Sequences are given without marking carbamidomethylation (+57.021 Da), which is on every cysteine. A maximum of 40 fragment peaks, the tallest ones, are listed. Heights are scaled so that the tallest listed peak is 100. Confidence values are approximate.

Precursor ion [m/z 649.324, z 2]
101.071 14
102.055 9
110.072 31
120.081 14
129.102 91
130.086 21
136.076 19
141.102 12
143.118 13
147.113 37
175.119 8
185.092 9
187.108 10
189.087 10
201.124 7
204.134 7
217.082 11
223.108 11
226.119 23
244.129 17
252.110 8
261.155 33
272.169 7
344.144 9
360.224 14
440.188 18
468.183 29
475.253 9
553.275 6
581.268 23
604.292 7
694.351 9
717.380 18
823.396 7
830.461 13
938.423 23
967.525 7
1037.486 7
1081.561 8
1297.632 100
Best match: SENHILEDVNK
P(correct): 99%
Mods: none
Monoisotopic mass: 1296.6310 Da
Matched intensity: 79%
Cleavage: one end was not made by the enzyme
Residues the ladder does not order: S1-E2
What each peak is:
- 1297.63: parent
- 129.10: y1-H2O
- 147.11: y1
- 261.16: y2
- 110.07: H immonium
- 468.18: b4
- 938.42: b8
- 581.27: b5
- 130.09: y1-NH3
- 440.19: a4
- 717.38: y6
- 244.13: y2-NH3
- 360.22: y3
- 830.46: y7
- 217.08: b2
- 189.09: a2
- 694.35: b6
- 344.14: EDV internal
- 102.06: E immonium
- 475.25: y4
- 1081.56: y9
- 252.11: NH internal
- 1037.49: b9
- 823.40: b7
- 967.53: y8
- 604.29: y5
- 553.28: a5

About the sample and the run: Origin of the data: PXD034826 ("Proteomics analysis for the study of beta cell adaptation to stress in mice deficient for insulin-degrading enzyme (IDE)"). Organism of origin: Mus musculus. Sample conditions: strain: NOD; material: pancreatic islets. The peptides result from digestion with trypsin. Data were collected on timsTOF. Multiply charged fragments may be listed at their singly charged m/z, since the data were charge-deconvoluted.